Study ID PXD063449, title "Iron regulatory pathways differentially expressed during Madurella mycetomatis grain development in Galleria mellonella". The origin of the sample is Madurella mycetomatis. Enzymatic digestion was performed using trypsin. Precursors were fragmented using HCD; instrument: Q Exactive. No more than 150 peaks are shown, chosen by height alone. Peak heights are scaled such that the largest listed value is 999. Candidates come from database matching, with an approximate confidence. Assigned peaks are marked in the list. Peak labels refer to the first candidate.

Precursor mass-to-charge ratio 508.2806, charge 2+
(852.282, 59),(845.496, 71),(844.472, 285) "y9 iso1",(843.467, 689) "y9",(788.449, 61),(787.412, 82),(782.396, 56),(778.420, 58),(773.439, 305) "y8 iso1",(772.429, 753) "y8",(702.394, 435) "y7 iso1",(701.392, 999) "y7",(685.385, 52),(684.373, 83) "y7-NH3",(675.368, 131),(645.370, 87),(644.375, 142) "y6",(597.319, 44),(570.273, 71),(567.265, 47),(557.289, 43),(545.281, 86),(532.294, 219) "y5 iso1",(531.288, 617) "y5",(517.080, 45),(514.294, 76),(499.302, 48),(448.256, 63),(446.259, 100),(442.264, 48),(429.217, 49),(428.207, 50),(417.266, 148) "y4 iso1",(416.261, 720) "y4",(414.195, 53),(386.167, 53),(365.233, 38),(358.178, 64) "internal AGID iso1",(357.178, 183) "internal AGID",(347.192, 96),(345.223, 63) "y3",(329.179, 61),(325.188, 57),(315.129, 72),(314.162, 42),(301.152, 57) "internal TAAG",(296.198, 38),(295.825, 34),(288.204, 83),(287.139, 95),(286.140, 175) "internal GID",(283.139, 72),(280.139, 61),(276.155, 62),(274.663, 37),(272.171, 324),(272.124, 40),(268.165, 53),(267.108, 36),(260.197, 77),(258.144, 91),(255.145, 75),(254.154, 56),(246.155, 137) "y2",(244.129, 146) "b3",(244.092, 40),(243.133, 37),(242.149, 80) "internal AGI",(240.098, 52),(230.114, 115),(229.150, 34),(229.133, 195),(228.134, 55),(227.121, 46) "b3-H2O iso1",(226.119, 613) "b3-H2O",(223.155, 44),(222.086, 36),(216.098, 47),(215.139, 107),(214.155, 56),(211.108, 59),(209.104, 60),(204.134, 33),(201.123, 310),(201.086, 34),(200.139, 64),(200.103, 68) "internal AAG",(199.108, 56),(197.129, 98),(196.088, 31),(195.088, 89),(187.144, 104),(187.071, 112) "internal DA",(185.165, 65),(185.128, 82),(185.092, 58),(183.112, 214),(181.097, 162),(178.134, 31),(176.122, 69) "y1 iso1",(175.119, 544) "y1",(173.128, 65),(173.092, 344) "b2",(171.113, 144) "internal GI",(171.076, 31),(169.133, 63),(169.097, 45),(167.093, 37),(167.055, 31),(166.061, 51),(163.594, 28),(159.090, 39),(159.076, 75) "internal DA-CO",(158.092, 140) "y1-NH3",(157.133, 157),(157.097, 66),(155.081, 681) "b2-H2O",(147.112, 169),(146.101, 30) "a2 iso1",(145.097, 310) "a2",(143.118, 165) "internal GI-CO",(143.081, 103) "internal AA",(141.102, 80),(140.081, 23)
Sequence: ATAAGIDAVAR
Estimated confidence: almost certain
Calculated mass: 1014.5458 Da
Precursor error: +0.8 ppm
Backbone bonds with an ion: 9 of 10
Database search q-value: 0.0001
Measured neutral mass: 1014.547 Da